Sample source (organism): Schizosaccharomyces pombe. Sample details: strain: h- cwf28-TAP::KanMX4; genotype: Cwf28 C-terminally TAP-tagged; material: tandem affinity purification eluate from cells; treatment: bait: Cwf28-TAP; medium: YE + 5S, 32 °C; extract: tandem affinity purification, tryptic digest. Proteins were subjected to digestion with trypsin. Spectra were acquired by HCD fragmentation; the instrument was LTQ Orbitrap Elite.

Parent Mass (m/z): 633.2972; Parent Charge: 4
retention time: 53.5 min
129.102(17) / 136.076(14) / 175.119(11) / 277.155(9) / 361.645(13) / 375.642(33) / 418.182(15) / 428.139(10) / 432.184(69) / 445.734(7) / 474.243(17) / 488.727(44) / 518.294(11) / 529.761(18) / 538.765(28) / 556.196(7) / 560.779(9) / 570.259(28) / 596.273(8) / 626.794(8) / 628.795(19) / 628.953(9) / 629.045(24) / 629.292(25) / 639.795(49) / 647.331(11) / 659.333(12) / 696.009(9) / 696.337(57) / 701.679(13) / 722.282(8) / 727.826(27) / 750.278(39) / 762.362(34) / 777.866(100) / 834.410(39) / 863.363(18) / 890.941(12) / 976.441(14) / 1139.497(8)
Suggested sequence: C(+39.99)FHQGHLLYLSDEGKDETLER (favoured, 70%)
Measured neutral mass: 2529.160 Da
Peaks accounted for: 777.866 = y13^2 | 432.184 = b7^2 | 696.337 = y12^2 | 639.795 = y11^2 | 488.727 = b8^2 | 834.410 = y14^2 | 750.278 = b6 | 762.362 = y6 | 375.642 = b6^2 | 570.259 = b9^2 | 538.765 = y9^2 | 727.826 = b12^2 | 629.292 = precursor-NH3^4+i | 629.045 = precursor-NH3^4 | 628.795 = precursor-H2O^4 | 529.761 = y9-H2O^2 | 863.363 = b7 | 474.243 = y8^2 | 976.441 = b8 | 136.076 = immonium Y | 701.679 = y18^3 | 890.941 = y15^2 | 518.294 = y4 | 175.119 = y1 | 647.331 = y5 | 428.139 = b3 | 560.779 = y19^4 | 277.155 = internal LY | 1139.497 = b9 | 626.794 = b10^2 | 596.273 = y10^2 | 722.282 = a6 | 445.734 = y7^2 | 556.196 = b4